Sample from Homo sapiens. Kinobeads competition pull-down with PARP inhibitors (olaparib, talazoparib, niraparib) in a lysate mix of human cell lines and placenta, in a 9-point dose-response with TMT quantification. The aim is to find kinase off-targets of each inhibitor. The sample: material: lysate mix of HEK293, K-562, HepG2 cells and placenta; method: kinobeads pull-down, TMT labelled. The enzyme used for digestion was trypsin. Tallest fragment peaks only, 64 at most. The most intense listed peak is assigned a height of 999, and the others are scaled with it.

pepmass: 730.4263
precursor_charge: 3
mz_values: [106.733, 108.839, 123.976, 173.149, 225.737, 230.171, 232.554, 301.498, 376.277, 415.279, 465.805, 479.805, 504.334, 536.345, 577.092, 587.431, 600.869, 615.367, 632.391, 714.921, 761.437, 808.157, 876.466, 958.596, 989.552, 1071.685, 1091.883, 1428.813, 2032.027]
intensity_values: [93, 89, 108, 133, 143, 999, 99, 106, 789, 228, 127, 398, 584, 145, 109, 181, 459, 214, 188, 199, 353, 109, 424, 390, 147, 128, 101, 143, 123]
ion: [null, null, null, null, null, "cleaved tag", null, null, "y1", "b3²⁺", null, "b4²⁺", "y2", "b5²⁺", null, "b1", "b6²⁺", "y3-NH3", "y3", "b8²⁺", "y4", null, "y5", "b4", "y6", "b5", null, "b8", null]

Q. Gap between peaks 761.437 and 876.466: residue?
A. Peak-to-peak difference 115.029; matches aspartate (D), residue mass 115.027.

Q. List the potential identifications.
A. (+229.16)-K(+229.16)LEELELDEQQK(+229.16)
Probability: 0.99

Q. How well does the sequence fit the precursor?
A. That is an error of +0.5 ppm, since the calculated m/z is 730.4259.

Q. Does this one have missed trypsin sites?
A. 1 found, after K1.

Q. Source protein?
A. Dual specificity mitogen-activated protein kinase kinase 2 (MAP2K2, P36507), residues 40 to 51.

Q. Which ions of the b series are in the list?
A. b1, b3, b4, b5, b6 and b8.